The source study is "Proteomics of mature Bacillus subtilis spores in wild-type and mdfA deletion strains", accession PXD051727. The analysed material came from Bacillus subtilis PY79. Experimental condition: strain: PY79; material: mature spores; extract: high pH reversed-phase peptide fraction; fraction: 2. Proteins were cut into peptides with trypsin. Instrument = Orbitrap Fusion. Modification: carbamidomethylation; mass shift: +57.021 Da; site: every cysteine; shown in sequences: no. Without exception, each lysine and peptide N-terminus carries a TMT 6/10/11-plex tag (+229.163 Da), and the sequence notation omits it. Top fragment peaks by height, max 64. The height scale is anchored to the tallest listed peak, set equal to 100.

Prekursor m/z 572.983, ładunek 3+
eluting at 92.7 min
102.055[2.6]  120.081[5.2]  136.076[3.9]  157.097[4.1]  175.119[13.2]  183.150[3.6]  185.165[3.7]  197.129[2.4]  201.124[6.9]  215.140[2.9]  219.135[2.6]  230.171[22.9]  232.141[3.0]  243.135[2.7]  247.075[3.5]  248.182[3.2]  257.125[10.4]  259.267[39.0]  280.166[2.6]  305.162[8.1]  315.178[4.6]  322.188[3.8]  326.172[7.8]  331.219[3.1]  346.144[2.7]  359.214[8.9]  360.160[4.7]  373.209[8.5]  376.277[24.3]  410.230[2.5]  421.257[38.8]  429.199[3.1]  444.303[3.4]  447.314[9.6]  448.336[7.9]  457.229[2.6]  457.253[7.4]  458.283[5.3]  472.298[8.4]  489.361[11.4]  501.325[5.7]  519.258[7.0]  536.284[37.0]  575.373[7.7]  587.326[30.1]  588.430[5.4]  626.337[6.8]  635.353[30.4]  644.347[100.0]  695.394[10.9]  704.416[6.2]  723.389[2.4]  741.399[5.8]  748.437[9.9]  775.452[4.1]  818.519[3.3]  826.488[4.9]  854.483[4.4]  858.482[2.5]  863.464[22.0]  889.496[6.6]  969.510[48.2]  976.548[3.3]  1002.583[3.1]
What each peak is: 175.119 y1 +R; 322.188 y2 +F; 421.257 y3 +V; 536.284 y4 +N(deam); 635.353 y5 +V; 748.437 y6 +I; 863.464 y7 +D; 976.548 y8 +I; 359.214 b1 +E; 472.298 b2 +I; 587.326 b3 +D; 644.347 b4 +G; 741.399 b5 +P; 854.483 b6 +I; 969.510 b7 +D; 305.162 y2-17; 519.258 y4-17; 626.337 b4-18; 723.389 b5-18; 331.219 a1; 444.303 a2; 826.488 a6; 326.172 int. PID; 102.055 imm E; 120.081 imm F; 230.171 tag ion
Candidate sequences:
- EIDGPIDIVN(deam)VFR: 99%
Modified residues: deamidation on N10
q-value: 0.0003
Protein's organism: Bacillus subtilis
Stretches of unproven order: none